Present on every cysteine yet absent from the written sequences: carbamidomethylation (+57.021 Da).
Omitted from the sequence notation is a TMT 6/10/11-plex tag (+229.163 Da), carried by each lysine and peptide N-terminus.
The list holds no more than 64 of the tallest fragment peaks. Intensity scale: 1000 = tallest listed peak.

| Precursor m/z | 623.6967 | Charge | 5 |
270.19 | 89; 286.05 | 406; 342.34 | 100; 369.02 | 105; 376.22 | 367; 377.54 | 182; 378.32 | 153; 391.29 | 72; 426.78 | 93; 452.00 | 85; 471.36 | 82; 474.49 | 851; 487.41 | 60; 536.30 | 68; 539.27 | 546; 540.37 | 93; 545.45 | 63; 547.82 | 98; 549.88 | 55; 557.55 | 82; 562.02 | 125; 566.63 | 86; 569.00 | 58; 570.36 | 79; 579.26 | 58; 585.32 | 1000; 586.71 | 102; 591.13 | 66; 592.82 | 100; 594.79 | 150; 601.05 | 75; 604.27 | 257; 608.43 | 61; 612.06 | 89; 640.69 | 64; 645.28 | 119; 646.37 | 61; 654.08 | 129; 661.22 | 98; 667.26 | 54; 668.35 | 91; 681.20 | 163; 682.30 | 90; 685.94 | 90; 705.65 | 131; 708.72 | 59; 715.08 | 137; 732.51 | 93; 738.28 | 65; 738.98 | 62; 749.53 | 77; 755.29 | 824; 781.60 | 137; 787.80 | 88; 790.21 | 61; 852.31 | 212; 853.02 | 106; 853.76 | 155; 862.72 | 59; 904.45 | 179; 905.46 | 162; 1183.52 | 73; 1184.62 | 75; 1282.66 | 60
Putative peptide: DGS[Phospho]PDAPAT[Phospho]PEKEEVAFSEYK - 0.98
Mods: phosphorylation on S3 and phosphorylation on T9 | Molecular formula: C123[13C]12H209N26[15N]3O50P2 | Theoretical neutral mass: 3113.4492 Da | Error: -0.7 ppm | Bonds covered: 6 of 20 | Protein match: Microtubule-associated protein 2 (Map2, P20357) | Protein positions: 1350-1370 | Measured neutral mass: 3113.447 Da | Order not shown by the fragments: D1-A6, P7-V15, A16-F17
Assignments: 376.22 y1+; 539.27 y2+; 270.19 y2++; 668.35 y3+; 755.29 y4+; 487.41 y6++; 852.31 b6+; 738.28 y4-NH3+; 1184.62 y8-NH3+; 640.69 b10-H2O++; 604.27 prec-H3PO4^5; 540.37 y2+ isotope

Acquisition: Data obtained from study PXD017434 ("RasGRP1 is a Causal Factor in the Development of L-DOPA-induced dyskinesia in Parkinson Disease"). Sample source (organism): Mus musculus. Recorded for this sample: material: striatum; treatment: L-DOPA; extract: phosphopeptide enrichment (Fe-NTA). The protein sample was treated with trypsin for digestion. The spectra come from Orbitrap Fusion, and fragmentation was by CID. MS2 resolution: low (0.5 m/z tolerance).